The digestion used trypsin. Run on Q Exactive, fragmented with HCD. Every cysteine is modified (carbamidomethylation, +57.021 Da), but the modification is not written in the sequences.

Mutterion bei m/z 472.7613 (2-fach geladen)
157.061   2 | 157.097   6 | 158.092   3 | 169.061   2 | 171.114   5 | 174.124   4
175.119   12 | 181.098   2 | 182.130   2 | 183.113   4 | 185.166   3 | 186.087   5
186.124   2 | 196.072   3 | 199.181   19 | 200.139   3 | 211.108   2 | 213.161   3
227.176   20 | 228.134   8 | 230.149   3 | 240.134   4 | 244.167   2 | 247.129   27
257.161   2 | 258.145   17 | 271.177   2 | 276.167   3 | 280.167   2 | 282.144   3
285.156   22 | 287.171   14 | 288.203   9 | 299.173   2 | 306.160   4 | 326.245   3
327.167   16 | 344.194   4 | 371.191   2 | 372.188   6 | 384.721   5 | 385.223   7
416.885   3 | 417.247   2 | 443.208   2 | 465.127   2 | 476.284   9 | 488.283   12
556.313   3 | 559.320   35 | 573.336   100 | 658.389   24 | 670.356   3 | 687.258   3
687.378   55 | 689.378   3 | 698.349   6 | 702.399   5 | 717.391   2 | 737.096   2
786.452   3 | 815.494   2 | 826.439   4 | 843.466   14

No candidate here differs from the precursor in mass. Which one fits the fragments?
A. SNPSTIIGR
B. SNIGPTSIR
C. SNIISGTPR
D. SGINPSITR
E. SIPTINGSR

It is D, SGINPSITR. The number of matched b and y ions is 1 for A, 6 for B, 1 for C, 9 for D and 1 for E.

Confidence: near certain
Peak labels:
  158.092 y1-NH3
  171.114 internal GI
  175.119 y1
  200.139 internal IN-CO
  228.134 internal IN
  230.149 a3
  240.134 b3-H2O
  258.145 b3
  276.167 y2
  285.156 internal GIN
  287.171 y5^2
  344.194 y6^2
  372.188 b4
  476.284 y4
  556.313 y5-NH3
  573.336 y5
  670.356 y6-NH3
  687.378 y6